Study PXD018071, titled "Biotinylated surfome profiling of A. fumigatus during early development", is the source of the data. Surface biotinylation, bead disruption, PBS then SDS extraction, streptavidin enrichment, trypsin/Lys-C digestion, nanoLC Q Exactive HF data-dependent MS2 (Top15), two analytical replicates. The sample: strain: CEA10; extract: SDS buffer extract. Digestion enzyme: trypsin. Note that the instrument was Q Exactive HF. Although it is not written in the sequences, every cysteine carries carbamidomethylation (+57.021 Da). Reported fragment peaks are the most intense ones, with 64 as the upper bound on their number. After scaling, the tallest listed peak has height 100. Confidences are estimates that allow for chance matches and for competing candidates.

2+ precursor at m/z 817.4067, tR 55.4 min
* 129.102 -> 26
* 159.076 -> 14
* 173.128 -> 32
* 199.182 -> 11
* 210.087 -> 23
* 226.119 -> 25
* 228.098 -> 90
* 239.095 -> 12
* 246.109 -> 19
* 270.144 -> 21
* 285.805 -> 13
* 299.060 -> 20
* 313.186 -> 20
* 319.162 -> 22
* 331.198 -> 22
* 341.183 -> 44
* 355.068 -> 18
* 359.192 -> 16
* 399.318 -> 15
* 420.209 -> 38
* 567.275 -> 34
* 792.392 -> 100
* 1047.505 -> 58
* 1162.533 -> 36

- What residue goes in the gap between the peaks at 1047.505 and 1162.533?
  The gap amounts to 115.028; the matching residue is aspartate (D) at residue mass 115.027.

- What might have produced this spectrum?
  ASSLLDGPTPQFTGDK (confident, 99%)

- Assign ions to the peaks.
  129.102 (y1-H2O) | 159.076 (b2) | 226.119 (PQ internal) | 228.098 (b3-H2O) | 246.109 (b3) | 319.162 (y3) | 331.198 (a4) | 341.183 (b4-H2O) | 359.192 (b4) | 420.209 (y4) | 567.275 (y5) | 792.392 (y7) | 1047.505 (y10) | 1162.533 (y11)

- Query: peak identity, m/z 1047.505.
  That's y10 at m/z 1047.505, in other words the last 10 residues (GPTPQFTGDK), charge 1+.

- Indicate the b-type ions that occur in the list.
  b2, b3 and b4.

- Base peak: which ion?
  m/z 792.392 = y7; the last 7 residues (PQFTGDK), charge 1+.